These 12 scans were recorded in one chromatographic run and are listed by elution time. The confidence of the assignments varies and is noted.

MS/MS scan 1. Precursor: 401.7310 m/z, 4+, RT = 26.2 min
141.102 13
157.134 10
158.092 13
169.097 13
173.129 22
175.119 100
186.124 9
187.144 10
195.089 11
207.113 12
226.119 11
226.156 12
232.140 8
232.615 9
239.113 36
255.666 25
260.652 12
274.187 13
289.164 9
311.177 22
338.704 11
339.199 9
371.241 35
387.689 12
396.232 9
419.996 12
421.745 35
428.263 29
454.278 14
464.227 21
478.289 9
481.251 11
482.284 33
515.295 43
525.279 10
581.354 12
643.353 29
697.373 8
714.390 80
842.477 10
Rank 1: THKNPALKAQSGPVR
Assignment confidence: firm, 99%
Precursor neutral mass: 1602.895 Da
Annotated peaks:
- 141.10: internal PA-CO
- 158.09: y1-NH3
- 169.10: internal PA
- 175.12: y1
- 186.12: y3++
- 232.62: b4-NH3++
- 239.11: b2
- 274.19: y2
- 371.24: y3
- 421.75: y8++
- 428.26: y4
- 464.23: b4-NH3
- 478.29: y9++
- 481.25: b4
- 515.30: y5
- 643.35: y6
- 697.37: y7-NH3
- 714.39: y7
- 842.48: y8

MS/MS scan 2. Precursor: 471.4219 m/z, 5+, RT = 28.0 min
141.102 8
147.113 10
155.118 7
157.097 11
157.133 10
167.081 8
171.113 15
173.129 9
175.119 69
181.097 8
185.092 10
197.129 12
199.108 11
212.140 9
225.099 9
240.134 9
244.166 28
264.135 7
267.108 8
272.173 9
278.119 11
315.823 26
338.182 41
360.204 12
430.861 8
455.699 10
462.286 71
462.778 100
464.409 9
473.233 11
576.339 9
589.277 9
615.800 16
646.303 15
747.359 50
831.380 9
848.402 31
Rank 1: KEEDSHTTLHETPTTGNHYR
Assignment confidence: good, 90%
Precursor neutral mass: 2352.073 Da
Annotated peaks:
- 171.11: internal TP-CO
- 175.12: y1
- 181.10: internal TP-H2O
- 185.09: b3-H2O++
- 199.11: internal TP
- 225.10: internal SH
- 240.13: b2-H2O
- 267.11: internal HE
- 315.82: y8+++
- 338.18: y2
- 455.70: b8-H2O++
- 473.23: y8++
- 589.28: y4
- 646.30: y5
- 747.36: y6
- 831.38: y7-NH3
- 848.40: y7

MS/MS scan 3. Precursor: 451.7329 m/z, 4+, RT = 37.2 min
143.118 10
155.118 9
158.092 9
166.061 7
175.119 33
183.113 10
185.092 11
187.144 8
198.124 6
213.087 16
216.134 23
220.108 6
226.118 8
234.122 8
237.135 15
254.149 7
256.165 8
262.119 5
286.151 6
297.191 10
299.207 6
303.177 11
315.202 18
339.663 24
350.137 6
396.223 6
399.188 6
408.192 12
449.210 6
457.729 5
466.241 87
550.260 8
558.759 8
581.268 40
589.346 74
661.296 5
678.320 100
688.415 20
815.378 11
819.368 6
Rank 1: KAVKNFSDVHPDYGAR
Assignment confidence: firm, 99%
Precursor neutral mass: 1802.902 Da
Annotated peaks:
- 158.09: y1-NH3
- 175.12: y1
- 183.11: b2-NH3
- 185.09: internal PD-CO
- 213.09: internal PD
- 234.12: internal NF-CO
- 237.14: internal VH
- 262.12: internal NF
- 286.15: y3-NH3
- 299.21: b3
- 303.18: y3
- 339.66: y6++
- 350.14: internal FSD
- 399.19: y7-H2O++
- 408.19: y7++
- 449.21: y4-NH3
- 457.73: y8++
- 466.24: y4
- 558.76: y10++
- 581.27: y5
- 661.30: y6-NH3
- 678.32: y6
- 688.42: b6
- 815.38: y7

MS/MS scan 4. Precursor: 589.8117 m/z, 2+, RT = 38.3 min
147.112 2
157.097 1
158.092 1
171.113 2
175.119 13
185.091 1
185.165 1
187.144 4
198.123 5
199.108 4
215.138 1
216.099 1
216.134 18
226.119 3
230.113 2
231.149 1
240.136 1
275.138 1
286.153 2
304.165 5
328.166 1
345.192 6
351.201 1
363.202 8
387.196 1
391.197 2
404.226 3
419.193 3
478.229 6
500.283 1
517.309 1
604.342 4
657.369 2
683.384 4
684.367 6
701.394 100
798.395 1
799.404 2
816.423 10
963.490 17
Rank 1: SKFDPSLTQR
Assignment confidence: firm, 99%
Precursor neutral mass: 1177.609 Da
Annotated peaks:
- 157.10: internal PS-CO
- 158.09: y1-NH3
- 175.12: y1
- 185.09: internal PS
- 187.14: internal LT-CO
- 198.12: b2-H2O
- 199.11: b2-NH3
- 215.14: internal LT
- 216.13: b2
- 230.11: internal TQ
- 286.15: y2-NH3
- 345.19: b3-H2O
- 351.20: y6++
- 363.20: b3
- 387.20: y3-NH3
- 391.20: internal KFD
- 404.23: y3
- 478.23: b4
- 500.28: y4-NH3
- 517.31: y4
- 604.34: y5
- 683.38: y6-H2O
- 684.37: y6-NH3
- 701.39: y6
- 816.42: y7
- 963.49: y8

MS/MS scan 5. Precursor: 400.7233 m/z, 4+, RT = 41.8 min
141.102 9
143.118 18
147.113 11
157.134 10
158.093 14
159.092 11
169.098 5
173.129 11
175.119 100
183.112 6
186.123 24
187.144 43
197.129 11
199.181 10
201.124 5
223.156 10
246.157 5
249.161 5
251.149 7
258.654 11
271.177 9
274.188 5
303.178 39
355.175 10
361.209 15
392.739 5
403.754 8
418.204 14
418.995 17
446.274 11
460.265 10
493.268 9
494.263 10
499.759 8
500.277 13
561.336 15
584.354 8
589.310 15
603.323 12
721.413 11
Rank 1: HLGRSLGLYGKDQR
Assignment confidence: good, 90%
Precursor neutral mass: 1598.864 Da
Annotated peaks:
- 158.09: y1-NH3
- 175.12: y1
- 223.16: a2
- 251.15: b2
- 303.18: y2
- 361.21: b7++
- 418.20: y3
- 603.32: y5
- 721.41: b7

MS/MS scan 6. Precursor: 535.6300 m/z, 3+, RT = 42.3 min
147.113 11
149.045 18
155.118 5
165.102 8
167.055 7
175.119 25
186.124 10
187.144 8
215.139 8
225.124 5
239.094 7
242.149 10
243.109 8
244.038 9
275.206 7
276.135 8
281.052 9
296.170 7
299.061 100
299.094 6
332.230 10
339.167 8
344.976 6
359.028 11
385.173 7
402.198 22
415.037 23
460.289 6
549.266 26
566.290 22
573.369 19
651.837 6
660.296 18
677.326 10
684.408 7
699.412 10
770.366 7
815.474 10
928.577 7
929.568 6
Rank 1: KASDFQLNQLQGKK
Assignment confidence: firm, 99%
Precursor neutral mass: 1603.868 Da
Annotated peaks:
- 147.11: y1
- 275.21: y2
- 332.23: y3
- 339.17: b6++
- 385.17: b4-NH3
- 402.20: b4
- 460.29: y4
- 549.27: b5
- 573.37: y5
- 660.30: b6-NH3
- 677.33: b6
- 684.41: y6-NH3
- 815.47: y7

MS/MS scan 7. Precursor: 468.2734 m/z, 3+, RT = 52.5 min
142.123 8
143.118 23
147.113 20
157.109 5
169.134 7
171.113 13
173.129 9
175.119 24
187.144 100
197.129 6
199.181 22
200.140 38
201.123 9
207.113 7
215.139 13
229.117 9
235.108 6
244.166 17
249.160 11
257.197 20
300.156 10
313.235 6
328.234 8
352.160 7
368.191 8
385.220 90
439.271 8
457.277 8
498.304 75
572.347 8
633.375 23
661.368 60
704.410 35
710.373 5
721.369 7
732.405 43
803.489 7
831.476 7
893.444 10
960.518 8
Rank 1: RLDLYAVEAKKP
Assignment confidence: firm, 99%
Precursor neutral mass: 1401.798 Da
Annotated peaks:
- 244.17: y2
- 300.16: internal AVE
- 328.23: internal AKK
- 368.19: b3-NH3
- 385.22: b3
- 457.28: internal EAKK
- 498.30: b4
- 572.35: y5
- 633.38: a5
- 661.37: b5
- 704.41: a6
- 732.41: b6
- 831.48: b7
- 960.52: b8

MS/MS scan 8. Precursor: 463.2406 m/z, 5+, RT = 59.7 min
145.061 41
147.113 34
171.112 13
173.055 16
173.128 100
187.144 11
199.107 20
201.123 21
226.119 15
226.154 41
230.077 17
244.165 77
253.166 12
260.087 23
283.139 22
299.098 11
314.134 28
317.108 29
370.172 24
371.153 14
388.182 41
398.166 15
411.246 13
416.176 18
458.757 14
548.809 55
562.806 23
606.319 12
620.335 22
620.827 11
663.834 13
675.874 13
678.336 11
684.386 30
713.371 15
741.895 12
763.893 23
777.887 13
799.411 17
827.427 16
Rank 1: SGDGVVTVDDLRGVYNGRAHPK
Assignment confidence: good, 90%
Precursor neutral mass: 2311.167 Da
Annotated peaks:
- 145.06: b2
- 147.11: y1
- 226.15: y2-H2O
- 230.08: internal GDG
- 244.17: y2
- 260.09: b3
- 299.10: b4-H2O
- 317.11: b4
- 388.18: a5
- 398.17: b5-H2O
- 416.18: b5
- 675.87: y12-NH3++
- 684.39: y12++
- 741.90: y13++
- 799.41: y14++

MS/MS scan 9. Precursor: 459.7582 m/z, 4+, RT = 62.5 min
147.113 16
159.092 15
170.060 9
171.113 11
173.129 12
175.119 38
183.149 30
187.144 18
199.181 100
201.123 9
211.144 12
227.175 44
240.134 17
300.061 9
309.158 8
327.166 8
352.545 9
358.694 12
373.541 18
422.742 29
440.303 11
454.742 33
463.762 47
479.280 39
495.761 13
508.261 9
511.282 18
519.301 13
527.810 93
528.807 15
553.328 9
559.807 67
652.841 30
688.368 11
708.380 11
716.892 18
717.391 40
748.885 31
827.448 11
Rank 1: ILIGSSFPLSGGRRM[+15.9949]TK
Assignment confidence: good, 90%
Precursor neutral mass: 1835.004 Da
Annotated peaks:
- 147.11: y1
- 199.18: a2
- 227.18: b2
- 373.54: y10+++
- 422.74: y8-CH4SO++
- 454.74: y8++
- 479.28: y9-CH4SO++
- 511.28: y9++
- 527.81: y10-CH4SO++
- 553.33: b6-H2O
- 559.81: y10++
- 748.89: y14++

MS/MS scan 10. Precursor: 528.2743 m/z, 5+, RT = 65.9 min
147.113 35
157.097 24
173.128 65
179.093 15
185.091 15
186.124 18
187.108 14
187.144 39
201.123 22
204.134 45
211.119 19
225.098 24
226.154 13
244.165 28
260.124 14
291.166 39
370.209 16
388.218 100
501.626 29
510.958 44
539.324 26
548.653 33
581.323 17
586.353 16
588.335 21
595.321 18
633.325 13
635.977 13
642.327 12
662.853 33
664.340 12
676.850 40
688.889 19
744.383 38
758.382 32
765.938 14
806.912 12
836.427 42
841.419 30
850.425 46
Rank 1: GGVSITDRPSRYIYYPSHSLPSGK
Assignment confidence: tentative, 60%
Precursor neutral mass: 2636.335 Da
Annotated peaks:
- 147.11: y1
- 186.12: a3
- 187.11: y2-NH3
- 204.13: y2
- 291.17: y3
- 370.21: y4-H2O
- 388.22: y4
- 588.34: y6

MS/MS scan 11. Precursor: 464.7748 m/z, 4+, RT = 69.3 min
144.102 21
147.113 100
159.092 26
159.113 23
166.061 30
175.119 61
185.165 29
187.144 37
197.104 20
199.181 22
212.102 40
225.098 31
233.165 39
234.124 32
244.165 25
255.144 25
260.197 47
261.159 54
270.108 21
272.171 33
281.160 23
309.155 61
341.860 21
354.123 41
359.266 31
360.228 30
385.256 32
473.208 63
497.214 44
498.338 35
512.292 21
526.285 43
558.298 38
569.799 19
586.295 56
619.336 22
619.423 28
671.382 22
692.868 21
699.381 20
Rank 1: GRDGSLLKSHSVFLVIK
Assignment confidence: firm, 99%
Precursor neutral mass: 1855.070 Da
Annotated peaks:
- 147.11: y1
- 197.10: b2-NH3
- 260.20: y2
- 359.27: y3
- 360.23: internal VFL
- 473.21: b5
- 526.29: b10++
- 558.30: a6
- 569.80: b11++
- 586.30: b6
- 619.34: b12++
- 619.42: y5
- 671.38: a7
- 692.87: b13++
- 699.38: b7

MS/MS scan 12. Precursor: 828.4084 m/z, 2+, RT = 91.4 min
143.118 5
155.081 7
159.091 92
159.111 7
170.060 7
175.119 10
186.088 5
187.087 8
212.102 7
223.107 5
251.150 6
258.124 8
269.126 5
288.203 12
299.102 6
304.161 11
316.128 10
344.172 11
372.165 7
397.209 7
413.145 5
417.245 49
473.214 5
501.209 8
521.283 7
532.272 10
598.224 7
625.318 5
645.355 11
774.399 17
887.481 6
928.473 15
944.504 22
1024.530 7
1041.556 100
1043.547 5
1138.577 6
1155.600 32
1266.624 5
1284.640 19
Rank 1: GGAWENPGLELDERL
Assignment confidence: firm, 99%
Precursor neutral mass: 1654.802 Da
Annotated peaks:
- 155.08: internal PG
- 159.09: imm(W)
- 186.09: b3
- 212.10: internal NP
- 258.12: internal AW
- 269.13: internal NPG
- 288.20: y2
- 316.13: internal WE
- 344.17: a4
- 372.17: b4
- 397.21: internal PGLE
- 417.25: y3
- 473.21: a5
- 501.21: b5
- 521.28: y9++
- 532.27: y4
- 598.22: b6-NH3
- 625.32: internal PGLELD
- 645.36: y5
- 774.40: y6
- 887.48: y7
- 944.50: y8
- 1024.53: y9-NH3
- 1041.56: y9
- 1138.58: y10-NH3
- 1155.60: y10
- 1266.62: y11-H2O
- 1284.64: y11

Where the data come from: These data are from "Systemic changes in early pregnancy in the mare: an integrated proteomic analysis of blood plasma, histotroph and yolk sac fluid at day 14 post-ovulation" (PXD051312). The sample was prepared from Equus caballus. The protein sample was treated with trypsin for digestion. Fragmentation was done with HCD.